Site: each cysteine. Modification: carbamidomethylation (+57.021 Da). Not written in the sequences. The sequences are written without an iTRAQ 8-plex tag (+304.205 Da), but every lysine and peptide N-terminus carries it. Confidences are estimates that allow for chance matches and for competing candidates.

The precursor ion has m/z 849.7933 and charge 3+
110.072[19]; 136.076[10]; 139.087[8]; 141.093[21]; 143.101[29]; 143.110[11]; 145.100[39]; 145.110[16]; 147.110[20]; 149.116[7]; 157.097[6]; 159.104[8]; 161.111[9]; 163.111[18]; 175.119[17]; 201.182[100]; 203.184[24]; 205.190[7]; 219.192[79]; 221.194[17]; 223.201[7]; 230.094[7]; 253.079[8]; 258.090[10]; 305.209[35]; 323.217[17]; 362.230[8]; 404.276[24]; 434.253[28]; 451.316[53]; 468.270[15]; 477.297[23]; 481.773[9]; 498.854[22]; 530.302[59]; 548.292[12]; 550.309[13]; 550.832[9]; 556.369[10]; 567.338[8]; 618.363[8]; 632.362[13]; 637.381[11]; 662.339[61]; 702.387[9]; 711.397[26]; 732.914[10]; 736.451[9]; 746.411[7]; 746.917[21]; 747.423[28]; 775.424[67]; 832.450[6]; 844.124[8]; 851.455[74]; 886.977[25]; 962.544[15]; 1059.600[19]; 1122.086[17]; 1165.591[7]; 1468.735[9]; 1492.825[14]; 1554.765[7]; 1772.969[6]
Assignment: ENNIPCMSADDLKK
Match probability: 99%
Next best: -
Mods: only the fixed ones
Chemical formula: C87[13C]21H183N28[15N]3O34S2
Share of listed intensity explained: 22%
Bond coverage: 7 of 13
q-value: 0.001
Measured neutral mass: 2546.358 Da
Order not shown by the fragments: P5-D10, L12-K13
Interpreted peaks: 775.424 is b4, 662.339 is b3, 451.316 is y1, 434.253 is b1, 886.977 is y10++, 498.854 is y3++, 548.292 is b2, 556.369 is y4++, 844.124 is p-NH3+++, 1772.969 is y10

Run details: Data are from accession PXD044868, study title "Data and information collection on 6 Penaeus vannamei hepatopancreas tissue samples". The specimen is from Penaeus vannamei. Digestion protease: trypsin. The mass spectrometer was Q Exactive HF.